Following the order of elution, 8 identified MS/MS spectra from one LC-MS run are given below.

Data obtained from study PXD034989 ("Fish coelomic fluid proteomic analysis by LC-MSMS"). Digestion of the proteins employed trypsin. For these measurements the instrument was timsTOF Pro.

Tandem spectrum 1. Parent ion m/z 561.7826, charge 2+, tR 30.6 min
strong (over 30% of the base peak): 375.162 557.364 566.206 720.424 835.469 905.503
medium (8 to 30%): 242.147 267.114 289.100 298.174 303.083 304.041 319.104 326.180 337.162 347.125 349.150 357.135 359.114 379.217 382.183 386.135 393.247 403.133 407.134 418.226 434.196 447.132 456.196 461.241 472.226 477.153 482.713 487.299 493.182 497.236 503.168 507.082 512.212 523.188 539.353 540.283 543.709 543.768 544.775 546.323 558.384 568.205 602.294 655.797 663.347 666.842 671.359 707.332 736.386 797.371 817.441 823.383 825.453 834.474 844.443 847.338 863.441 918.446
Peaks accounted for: 557.36 (y5) | 720.42 (y6) | 834.47 (y7) | 905.50 (y8) | 289.10 (b3) | 403.13 (b4) | 566.21 (b5) | 539.35 (y5-H2O) | 817.44 (y7-NH3) | 298.17 (internal PVT) | 349.15 (internal ANY) | 375.16 (internal NYP) | 461.24 (internal YPVT)
Best candidate: C(cam)GANYPVTIK
Probability correct: 90%

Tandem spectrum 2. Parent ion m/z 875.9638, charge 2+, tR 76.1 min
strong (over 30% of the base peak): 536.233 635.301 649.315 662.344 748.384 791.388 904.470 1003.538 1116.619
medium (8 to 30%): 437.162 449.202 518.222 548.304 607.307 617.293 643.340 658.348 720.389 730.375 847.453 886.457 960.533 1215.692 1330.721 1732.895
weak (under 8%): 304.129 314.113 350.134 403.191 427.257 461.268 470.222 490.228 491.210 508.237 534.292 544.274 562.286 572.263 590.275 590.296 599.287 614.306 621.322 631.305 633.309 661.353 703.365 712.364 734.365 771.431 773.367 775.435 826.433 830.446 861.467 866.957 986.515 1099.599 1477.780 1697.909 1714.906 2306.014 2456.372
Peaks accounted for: 461.27 (y5) | 548.30 (y6) | 662.34 (y7) | 791.39 (y8) | 904.47 (y9) | 1003.54 (y10) | 1116.62 (y11) | 1215.69 (y12) | 1330.72 (y13) | 1477.78 (y14) | 826.43 (y16++) | 536.23 (b5) | 635.30 (b6) | 748.38 (b7) | 847.45 (b8) | 960.53 (b9) | 886.46 (y9-H2O) | 986.52 (y10-NH3) | 1099.60 (y11-NH3) | 403.19 (b4-H2O) | 518.22 (b5-H2O) | 617.29 (b6-H2O) | 730.38 (b7-H2O) | 508.24 (a5) | 607.31 (a6) | 720.39 (a7) | 866.96 (p-H2O++) | 350.13 (internal SFD) | 427.26 (internal DVLV) | 437.16 (internal SSFD) | 449.20 (internal SFDV)
Best candidate: VSSFDVLVLENSSGGIK
Probability correct: 99%

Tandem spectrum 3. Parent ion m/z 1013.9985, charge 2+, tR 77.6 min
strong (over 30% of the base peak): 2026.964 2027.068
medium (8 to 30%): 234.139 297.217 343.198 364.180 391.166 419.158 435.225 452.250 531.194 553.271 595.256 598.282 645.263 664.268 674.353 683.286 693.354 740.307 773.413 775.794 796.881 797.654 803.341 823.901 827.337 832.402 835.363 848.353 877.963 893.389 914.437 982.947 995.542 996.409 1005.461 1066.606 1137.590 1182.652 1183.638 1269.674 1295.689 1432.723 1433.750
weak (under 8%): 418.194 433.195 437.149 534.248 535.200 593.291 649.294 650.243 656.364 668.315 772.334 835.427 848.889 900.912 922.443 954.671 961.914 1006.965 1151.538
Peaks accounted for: 1182.65 (y10) | 1269.67 (y11) | 1432.72 (y12) | 796.88 (y13++) | 832.40 (y14++) | 364.18 (b3) | 435.23 (b4) | 595.26 (b5) | 823.90 (y14-NH3++) | 740.31 (b6-H2O) | 827.34 (b7-H2O)
Best candidate: SLYAC(cam)YSPSVDYVYVIK
Probability correct: 90%

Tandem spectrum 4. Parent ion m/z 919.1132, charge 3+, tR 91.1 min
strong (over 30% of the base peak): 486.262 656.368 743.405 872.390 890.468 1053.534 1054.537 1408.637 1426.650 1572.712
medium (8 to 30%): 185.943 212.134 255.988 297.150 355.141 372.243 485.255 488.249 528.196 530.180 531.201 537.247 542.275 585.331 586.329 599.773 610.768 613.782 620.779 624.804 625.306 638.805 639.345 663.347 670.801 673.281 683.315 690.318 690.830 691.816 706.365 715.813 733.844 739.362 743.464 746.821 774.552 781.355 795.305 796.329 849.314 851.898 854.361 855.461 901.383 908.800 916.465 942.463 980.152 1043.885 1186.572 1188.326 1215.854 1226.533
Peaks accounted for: 486.26 (y4) | 585.33 (y5) | 656.37 (y6) | 743.41 (y7) | 890.47 (y8) | 1053.53 (y9) | 942.46 (y16++) | 872.39 (b9) | 1226.53 (b12) | 1426.65 (b14) | 639.35 (y6-NH3) | 739.36 (b8-H2O) | 1408.64 (b14-H2O) | 355.14 (internal PPC(cam))
Best candidate: VLEGPSSSDPPC(cam)LSYLYFSAVDPVR
Probability correct: 90%

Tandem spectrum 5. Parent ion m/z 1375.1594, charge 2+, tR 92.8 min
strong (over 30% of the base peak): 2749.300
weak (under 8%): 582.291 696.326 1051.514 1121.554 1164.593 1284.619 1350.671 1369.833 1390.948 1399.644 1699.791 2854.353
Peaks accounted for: 582.29 (y5) | 696.33 (y6) | 1121.55 (y11) | 1284.62 (y12) | 1399.64 (y13) | 1051.51 (b9) | 1164.59 (b10) | 1350.67 (b11) | 2749.30 (p)
Best candidate: QYFIAAEEVIWDYGPTGINQYSGK
Probability correct: 90%

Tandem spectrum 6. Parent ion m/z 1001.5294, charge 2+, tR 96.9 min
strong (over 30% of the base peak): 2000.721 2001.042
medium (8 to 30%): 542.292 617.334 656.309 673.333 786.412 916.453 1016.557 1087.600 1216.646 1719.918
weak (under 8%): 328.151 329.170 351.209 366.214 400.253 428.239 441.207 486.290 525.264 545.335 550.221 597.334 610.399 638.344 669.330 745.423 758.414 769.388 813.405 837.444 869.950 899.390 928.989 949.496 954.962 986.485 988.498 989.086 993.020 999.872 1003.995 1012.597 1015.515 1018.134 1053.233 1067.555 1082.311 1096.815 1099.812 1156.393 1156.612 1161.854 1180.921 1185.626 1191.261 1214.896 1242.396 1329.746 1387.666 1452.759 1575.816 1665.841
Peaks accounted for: 545.34 (y5) | 1016.56 (y10) | 1087.60 (y11) | 1216.65 (y12) | 1329.75 (y13) | 837.44 (y16++) | 542.29 (b5) | 673.33 (b6) | 786.41 (b7) | 986.49 (b9) | 949.50 (y18-NH3++) | 525.26 (b5-NH3) | 656.31 (b6-NH3) | 769.39 (b7-NH3) | 993.02 (p-NH3++)
Best candidate: SQLVNMLEAGVDTVVEIGK
Probability correct: 90%

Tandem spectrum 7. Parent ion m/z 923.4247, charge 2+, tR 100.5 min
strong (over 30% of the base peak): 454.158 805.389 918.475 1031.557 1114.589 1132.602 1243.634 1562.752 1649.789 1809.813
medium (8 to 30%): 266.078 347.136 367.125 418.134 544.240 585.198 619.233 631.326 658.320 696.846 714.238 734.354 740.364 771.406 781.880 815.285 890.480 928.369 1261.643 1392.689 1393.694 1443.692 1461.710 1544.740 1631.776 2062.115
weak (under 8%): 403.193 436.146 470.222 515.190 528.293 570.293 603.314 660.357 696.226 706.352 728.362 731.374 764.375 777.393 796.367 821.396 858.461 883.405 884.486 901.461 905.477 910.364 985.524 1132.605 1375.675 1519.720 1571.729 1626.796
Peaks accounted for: 266.08 (y2) | 367.13 (y3) | 454.16 (y4) | 585.20 (y5) | 714.24 (y6) | 815.29 (y7) | 928.37 (y8) | 403.19 (b4) | 603.31 (b6) | 734.35 (b7) | 805.39 (b8) | 918.48 (b9) | 1031.56 (b10) | 1132.61 (b11) | 1261.64 (b12) | 1392.69 (b13) | 436.15 (y4-H2O) | 696.23 (y6-H2O) | 910.36 (y8-H2O) | 1114.59 (b11-H2O) | 1243.63 (b12-H2O) | 1461.71 (b14-H2O) | 1562.75 (b15-H2O) | 1649.79 (b16-H2O) | 706.35 (a7) | 777.39 (a8) | 890.48 (a9)
Best candidate: FPGTSLMAILTEMSTSC(cam)
Probability correct: 95%
Lower-ranked matches: PFGTSLMAILTEMSTSC(cam) 5%

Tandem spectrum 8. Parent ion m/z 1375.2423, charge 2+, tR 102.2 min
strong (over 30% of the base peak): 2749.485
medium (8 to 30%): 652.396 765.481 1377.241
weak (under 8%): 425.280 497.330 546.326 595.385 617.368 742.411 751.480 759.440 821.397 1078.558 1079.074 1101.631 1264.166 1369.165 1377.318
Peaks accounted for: 546.33 (y5) | 617.37 (y6) | 759.44 (y8) | 1101.63 (y12) | 425.28 (b4) | 595.39 (b6) | 652.40 (b7) | 765.48 (b8) | 742.41 (y8-NH3) | 2749.49 (p)
Best candidate: ILPTAVGLPM(ox)EFSLYTAAVAAASVNVK
Probability correct: 90%